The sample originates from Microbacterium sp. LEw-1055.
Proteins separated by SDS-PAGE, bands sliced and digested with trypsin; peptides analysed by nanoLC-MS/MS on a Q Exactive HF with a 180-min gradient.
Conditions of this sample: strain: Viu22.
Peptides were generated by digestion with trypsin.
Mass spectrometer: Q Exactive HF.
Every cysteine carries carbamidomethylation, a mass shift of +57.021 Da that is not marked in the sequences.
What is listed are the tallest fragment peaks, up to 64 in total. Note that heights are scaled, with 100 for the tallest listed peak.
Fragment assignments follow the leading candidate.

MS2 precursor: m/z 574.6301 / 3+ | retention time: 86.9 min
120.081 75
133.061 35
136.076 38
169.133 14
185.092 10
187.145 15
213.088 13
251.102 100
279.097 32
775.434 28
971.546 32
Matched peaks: y6 (775.434), y8 (971.546), b2 (279.097), a2 (251.102), int(PD-28) (185.092), int(PD) (213.088), imm. F (120.081), imm. Y (136.076)
Likeliest peptide: DYFLPDPVTELREK, uncertain, 60%